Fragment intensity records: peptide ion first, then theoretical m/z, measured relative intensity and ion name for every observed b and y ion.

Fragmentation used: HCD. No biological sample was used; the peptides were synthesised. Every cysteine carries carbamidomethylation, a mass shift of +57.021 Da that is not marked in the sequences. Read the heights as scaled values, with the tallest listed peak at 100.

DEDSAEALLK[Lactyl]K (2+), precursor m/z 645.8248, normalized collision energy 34
1046.5729 : 62 [y9]
931.5459 : 48 [y8]
844.5139 : 48 [y7]
773.4767 : 61 [y6]
718.2526 : 4 [b7]
644.4341 : 60 [y5]
588.3113 : 5 [y10 2+]
573.3970 : 51 [y4]
518.1729 : 5 [b5]
460.3130 : 57 [y3]
447.1358 : 13 [b4]
360.1038 : 36 [b3]
347.2289 : 100 [y2]
245.0768 : 94 [b2]
147.1128 : 50 [y1]

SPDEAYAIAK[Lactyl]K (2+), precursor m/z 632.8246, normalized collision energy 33
1177.6100 : 4 [y10]
1118.5364 : 5 [b10]
1080.5571 : 45 [y9]
965.5302 : 27 [y8]
918.4203 : 2 [b9]
847.3832 : 3 [b8]
836.4876 : 47 [y7]
765.4505 : 58 [y6]
734.2991 : 5 [b7]
663.2620 : 3 [b6]
602.3872 : 48 [y5]
589.3086 : 100 [y10 2+]
531.3501 : 28 [y4]
500.1987 : 18 [b5]
429.1616 : 23 [b4]
418.2660 : 55 [y3]
347.2289 : 51 [y2]
300.1190 : 38 [b3]
185.0921 : 28 [b2]
147.1128 : 29 [y1]

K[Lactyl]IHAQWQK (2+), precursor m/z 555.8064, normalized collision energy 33
964.4999 : 18 [b7]
910.4894 : 9 [y7]
836.4413 : 34 [b6]
797.4053 : 100 [y6]
660.3464 : 45 [y5]
650.3621 : 75 [b5]
589.3093 : 16 [y4]
522.3035 : 21 [b4]
461.2507 : 24 [y3]
455.7483 : 6 [y7 2+]
451.2664 : 48 [b3]
418.7243 : 12 [b6 2+]
399.2063 : 77 [y6 2+]
325.6847 : 6 [b5 2+]
314.2074 : 14 [b2]
275.1714 : 11 [y2]
147.1128 : 38 [y1]